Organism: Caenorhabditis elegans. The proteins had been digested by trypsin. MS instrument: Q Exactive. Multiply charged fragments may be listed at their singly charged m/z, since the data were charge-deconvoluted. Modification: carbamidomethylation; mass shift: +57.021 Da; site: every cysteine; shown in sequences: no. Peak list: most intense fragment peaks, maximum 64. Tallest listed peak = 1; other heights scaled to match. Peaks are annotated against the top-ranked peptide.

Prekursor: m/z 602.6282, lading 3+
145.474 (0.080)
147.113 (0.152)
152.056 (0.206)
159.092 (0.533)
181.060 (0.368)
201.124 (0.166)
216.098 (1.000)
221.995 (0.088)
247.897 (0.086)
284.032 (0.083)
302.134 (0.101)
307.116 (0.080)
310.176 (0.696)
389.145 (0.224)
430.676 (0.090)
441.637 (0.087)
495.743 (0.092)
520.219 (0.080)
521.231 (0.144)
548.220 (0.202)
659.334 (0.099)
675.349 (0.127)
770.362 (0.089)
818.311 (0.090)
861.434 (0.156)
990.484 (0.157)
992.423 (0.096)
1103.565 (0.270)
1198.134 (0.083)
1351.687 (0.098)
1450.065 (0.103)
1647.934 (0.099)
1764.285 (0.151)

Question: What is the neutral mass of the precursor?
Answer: Result 1804.863 Da; calc: (m/z − 1.00728) × 3.

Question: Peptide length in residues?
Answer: The peptide is 15 residues long.

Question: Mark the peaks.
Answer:
147.113	y1
310.176	y2
675.349	y5
861.434	y7
990.484	y8
495.743	y8^2+
1103.565	y9
659.334	y11^2+
216.098	b2
302.134	int. SDV
389.145	int. WSD
159.092	imm. W

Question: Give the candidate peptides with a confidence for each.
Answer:
* SQWSDVIESVHLDYK, 0.99